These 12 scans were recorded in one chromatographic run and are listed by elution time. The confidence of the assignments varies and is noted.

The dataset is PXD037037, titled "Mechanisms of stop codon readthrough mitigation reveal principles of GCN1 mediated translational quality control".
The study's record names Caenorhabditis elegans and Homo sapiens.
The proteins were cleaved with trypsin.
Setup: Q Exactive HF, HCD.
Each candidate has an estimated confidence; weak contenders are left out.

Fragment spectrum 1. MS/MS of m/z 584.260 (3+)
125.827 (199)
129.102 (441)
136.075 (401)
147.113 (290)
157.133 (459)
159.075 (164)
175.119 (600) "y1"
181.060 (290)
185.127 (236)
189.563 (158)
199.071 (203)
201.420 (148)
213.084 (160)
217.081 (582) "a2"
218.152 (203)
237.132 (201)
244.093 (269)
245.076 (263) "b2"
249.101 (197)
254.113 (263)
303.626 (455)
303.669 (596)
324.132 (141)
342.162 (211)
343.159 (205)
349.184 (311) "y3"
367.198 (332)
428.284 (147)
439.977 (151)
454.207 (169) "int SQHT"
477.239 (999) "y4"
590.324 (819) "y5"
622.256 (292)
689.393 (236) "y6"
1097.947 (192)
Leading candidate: DESQHTESM(ox)VLQSSR selected as M+1, strong, 90%
Share of listed intensity explained: 36%; Protein's organism: Homo sapiens; Measured neutral mass: 1749.758 Da (M+1 peak)

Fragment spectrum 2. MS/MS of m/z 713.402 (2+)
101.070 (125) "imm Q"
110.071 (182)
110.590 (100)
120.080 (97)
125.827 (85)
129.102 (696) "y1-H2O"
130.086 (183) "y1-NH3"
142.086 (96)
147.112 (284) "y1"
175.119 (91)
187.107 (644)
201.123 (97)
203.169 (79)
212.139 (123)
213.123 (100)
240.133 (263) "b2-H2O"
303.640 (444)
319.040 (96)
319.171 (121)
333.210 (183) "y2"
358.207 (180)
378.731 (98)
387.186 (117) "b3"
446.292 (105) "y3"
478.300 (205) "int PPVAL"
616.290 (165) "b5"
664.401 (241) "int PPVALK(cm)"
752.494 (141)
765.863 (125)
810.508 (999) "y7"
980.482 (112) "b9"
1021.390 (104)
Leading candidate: KEETQPPVALK(cm)K, weak, 40%
Measured neutral mass: 1424.789 Da

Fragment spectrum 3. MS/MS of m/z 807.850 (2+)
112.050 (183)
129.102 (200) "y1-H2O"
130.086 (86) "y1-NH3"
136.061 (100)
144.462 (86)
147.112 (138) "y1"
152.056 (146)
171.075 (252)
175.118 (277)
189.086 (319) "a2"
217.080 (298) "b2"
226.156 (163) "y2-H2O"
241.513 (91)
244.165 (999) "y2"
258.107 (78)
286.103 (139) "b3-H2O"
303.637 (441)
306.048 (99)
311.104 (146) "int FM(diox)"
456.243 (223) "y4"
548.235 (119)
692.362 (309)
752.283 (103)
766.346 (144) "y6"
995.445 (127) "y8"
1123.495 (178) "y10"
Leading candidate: SESTSGATQFM(diox)PDPK, strong, 90%
Share of listed intensity explained: 58%; Protein's organism: Homo sapiens; Measured neutral mass: 1613.685 Da

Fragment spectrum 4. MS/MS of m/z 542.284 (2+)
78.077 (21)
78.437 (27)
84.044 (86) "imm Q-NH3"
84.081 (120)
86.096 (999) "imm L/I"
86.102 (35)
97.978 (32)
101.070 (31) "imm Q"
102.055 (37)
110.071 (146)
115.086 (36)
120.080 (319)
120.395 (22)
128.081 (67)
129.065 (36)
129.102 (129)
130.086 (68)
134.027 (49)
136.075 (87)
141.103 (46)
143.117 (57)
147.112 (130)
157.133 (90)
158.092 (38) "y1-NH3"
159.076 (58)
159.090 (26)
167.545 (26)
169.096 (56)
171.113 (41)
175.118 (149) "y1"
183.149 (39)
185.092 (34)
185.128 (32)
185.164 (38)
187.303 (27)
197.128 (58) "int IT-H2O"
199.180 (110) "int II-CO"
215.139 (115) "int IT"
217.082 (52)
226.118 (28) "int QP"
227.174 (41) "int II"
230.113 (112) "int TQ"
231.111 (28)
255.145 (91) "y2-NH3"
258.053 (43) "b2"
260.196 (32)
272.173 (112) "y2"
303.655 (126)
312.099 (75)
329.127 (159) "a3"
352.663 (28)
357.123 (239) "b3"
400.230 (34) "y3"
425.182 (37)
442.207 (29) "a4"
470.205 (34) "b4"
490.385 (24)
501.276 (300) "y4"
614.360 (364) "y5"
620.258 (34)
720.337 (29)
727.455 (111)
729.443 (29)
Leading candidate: C(cam)N(-nh3)VIITQPR, moderate, 75%
Measured neutral mass: 1082.553 Da

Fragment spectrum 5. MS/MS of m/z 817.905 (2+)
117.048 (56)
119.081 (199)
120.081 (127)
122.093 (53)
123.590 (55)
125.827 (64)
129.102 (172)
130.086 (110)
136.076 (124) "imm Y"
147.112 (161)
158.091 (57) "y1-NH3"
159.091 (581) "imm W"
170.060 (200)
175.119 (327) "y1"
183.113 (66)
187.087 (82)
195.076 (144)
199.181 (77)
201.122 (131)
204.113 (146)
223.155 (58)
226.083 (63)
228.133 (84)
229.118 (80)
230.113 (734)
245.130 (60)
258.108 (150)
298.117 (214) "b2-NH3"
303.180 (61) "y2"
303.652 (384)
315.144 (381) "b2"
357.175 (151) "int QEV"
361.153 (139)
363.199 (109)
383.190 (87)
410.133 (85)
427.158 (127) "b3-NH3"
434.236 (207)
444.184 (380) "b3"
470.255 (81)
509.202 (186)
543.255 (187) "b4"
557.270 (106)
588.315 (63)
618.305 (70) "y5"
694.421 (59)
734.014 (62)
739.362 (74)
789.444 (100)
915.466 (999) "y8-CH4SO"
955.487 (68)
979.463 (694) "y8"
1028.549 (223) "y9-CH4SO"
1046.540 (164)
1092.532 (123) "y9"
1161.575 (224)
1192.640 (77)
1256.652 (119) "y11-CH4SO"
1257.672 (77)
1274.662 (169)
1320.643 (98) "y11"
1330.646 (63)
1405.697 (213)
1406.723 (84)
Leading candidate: WQEVIPYTPAM(ox)QR, moderate, 75%
Measured neutral mass: 1633.795 Da

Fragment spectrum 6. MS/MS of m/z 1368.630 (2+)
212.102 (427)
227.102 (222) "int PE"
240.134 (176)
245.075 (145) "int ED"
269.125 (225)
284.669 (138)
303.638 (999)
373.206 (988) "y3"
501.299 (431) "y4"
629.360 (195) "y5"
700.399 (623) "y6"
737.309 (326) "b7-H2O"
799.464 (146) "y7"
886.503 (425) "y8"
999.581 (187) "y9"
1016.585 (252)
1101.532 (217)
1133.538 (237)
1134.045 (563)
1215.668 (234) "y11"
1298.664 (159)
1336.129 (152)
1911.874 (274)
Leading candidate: QLEDPN(deam)GSFSNAEMSELSVAQKPEK, weak, 60%; QLEDPNGSFSN(deam)AEMSELSVAQKPEK, very weak, 20%
Measured neutral mass: 2735.245 Da

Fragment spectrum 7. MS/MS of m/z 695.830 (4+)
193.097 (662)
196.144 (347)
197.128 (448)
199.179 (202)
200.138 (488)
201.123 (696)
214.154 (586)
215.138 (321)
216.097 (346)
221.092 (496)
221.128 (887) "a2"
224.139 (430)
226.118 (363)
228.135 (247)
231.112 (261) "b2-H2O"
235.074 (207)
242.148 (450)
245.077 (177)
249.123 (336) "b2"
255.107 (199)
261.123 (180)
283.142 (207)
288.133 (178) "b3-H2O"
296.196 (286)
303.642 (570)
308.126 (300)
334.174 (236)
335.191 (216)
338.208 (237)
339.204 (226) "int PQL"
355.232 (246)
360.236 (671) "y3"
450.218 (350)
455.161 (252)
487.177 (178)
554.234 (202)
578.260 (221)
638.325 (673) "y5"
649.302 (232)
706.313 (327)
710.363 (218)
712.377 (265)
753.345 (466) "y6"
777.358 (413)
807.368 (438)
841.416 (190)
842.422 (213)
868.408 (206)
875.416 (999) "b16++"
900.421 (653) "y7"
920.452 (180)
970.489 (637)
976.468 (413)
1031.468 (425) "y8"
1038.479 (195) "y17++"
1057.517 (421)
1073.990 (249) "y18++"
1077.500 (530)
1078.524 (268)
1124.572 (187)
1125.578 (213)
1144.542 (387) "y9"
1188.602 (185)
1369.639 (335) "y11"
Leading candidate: FTGTNIAPDEHVQ(deam)PQLMFDYDGKR, moderate, 70%; FTGTNIAPDEHVQPQ(deam)LMFDYDGKR, very weak, 5%
Measured neutral mass: 2779.291 Da

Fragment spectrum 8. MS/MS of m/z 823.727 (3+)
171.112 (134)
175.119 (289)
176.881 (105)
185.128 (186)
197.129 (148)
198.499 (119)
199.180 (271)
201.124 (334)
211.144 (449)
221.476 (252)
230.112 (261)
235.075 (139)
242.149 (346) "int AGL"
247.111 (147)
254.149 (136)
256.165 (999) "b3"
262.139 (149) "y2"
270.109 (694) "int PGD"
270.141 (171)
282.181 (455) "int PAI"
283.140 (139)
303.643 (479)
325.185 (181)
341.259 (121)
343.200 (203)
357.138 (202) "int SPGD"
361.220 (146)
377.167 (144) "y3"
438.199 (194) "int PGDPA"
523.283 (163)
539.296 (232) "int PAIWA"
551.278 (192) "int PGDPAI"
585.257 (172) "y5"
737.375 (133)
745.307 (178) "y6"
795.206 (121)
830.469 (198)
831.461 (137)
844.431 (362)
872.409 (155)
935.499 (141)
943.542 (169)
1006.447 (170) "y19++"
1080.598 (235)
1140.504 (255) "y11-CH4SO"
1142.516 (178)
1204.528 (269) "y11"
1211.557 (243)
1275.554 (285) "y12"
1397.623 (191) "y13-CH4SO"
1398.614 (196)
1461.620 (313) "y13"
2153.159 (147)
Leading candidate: AALLSPGDPAIWAGLM(ox)AAC(cam)HADDK selected as M+2, strong, 90%
Share of listed intensity explained: 44%; Protein's organism: Homo sapiens; Measured neutral mass: 2468.159 Da (M+2 peak)

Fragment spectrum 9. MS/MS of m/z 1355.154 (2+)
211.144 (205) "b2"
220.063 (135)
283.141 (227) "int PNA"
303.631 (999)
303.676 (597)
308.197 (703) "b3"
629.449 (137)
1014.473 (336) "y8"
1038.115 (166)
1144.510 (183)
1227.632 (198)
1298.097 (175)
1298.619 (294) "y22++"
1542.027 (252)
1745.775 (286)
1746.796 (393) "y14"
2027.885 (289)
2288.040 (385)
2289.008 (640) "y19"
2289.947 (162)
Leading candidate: LPPIPYPNAPC(cam)FNN(deam)VAEYESFLR, very weak, 30%; LPPIPYPNAPC(cam)FN(deam)NVAEYESFLR, very weak, 25%; LPPIPYPNAPC(cam)FNNVAEYESFLR selected as M+1, very weak, 15%; LPPIPYPN(deam)APC(cam)FNNVAEYESFLR, very weak, 10%
Protein's organism: Homo sapiens; Measured neutral mass: 2708.293 Da

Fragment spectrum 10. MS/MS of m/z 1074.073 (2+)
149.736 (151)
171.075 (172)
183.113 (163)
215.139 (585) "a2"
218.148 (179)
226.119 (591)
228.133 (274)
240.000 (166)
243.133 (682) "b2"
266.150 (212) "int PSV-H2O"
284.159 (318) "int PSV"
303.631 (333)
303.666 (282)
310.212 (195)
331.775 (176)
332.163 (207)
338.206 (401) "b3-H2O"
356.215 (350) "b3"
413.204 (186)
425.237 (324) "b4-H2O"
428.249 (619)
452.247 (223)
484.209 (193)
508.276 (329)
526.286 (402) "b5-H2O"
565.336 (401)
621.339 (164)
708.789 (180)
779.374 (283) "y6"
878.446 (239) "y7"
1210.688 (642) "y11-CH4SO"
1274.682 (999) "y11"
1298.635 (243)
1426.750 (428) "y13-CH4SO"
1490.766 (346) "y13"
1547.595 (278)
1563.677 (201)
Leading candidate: ELLSTITDPSVIVM(ox)ADWLK, weak, 40%
Measured neutral mass: 2146.131 Da

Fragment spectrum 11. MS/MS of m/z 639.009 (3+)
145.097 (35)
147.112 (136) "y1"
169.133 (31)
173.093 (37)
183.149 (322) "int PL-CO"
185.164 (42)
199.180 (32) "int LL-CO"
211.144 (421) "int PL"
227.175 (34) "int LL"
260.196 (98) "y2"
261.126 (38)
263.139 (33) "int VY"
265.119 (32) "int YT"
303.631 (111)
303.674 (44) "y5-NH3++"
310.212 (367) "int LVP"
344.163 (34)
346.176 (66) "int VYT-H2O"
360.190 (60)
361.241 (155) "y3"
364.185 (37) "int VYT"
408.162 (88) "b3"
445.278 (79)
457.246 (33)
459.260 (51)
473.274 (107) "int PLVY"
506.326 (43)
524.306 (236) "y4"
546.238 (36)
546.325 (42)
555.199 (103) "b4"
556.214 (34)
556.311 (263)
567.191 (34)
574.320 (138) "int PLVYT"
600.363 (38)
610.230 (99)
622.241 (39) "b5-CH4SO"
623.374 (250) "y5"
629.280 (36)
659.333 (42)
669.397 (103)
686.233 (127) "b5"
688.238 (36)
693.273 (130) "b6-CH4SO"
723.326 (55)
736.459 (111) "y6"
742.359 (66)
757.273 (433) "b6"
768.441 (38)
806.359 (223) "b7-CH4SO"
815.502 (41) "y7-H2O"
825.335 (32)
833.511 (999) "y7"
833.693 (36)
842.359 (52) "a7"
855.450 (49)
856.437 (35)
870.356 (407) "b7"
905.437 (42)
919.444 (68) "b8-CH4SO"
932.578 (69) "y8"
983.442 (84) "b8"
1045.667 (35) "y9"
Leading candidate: MLM(diox)M(ox)MALLVPLVYTIK, weak, 60%; M(diox)LMM(ox)MALLVPLVYTIK, very weak, 25%
Protein's organism: Homo sapiens; Measured neutral mass: 1914.005 Da

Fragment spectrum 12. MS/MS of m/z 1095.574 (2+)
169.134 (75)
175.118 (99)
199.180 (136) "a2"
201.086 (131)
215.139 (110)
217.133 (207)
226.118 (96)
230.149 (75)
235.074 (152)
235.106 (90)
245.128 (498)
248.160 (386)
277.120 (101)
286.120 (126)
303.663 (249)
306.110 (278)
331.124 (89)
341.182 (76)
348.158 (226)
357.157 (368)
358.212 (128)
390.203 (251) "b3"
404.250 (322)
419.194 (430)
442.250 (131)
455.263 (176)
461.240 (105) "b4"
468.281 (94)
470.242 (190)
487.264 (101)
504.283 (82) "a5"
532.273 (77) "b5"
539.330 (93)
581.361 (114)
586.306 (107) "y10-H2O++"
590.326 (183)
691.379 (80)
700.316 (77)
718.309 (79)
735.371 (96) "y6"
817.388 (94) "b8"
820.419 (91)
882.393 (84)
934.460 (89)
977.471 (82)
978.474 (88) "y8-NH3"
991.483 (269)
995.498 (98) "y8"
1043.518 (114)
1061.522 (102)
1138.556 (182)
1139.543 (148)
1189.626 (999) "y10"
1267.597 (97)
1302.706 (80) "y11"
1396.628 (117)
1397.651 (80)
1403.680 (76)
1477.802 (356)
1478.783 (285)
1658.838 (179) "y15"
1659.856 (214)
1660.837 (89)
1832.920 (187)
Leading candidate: ILM(diox)AAPGMAIPPFIMNTLEK, very weak, 35%
Measured neutral mass: 2189.133 Da